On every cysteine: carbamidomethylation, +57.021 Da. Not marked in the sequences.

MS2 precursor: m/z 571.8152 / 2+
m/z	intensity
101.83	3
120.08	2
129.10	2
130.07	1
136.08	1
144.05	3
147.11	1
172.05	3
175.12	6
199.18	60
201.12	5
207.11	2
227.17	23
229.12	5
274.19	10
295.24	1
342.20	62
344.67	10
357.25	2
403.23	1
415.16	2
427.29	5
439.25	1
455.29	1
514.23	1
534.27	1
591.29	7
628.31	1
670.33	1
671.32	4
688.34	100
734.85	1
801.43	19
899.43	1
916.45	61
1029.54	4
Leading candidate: LIDLPGMEVR [high]
Modified residues: none
Formula: C50H87N13O15S
Monoisotopic mass: 1141.6165 Da
Matched intensity: 94%
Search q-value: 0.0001
Protein match: dynamin GTPase (AXG93_1838s1110, A0A176WGT2)
Neutral mass: 1141.616 Da
Residues whose order the peaks leave open: none
Fragment assignments: 175.12 -> y1, 274.19 -> y2, 403.23 -> y3, 534.27 -> y4, 591.29 -> y5, 688.34 -> y6, 344.67 -> y6(2+), 801.43 -> y7, 916.45 -> y8, 1029.54 -> y9, 227.17 -> b2, 342.20 -> b3, 455.29 -> b4, 670.33 -> y6-H2O, 671.32 -> y6-NH3, 899.43 -> y8-NH3, 199.18 -> a2, 427.29 -> a4, 201.12 -> ID-CO internal, 229.12 -> ID internal, 415.16 -> PGME internal, 439.25 -> IDLP internal, 514.23 -> PGMEV internal

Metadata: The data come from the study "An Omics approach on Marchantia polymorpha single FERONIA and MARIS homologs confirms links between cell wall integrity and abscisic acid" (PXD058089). In terms of species, the sample is from Marchantia polymorpha. Recorded for this sample: run type: fraction series; material: thallus with rhizoids; pooled conditions: Tak-1, Tak-2, Mpfer-1, Mpmri-1; extract: strong cation exchange fractionation; fraction: SCX fraction 7. Digested with trypsin. The peptide ions were fragmented by HCD; the mass spectrometer was Q Exactive Plus.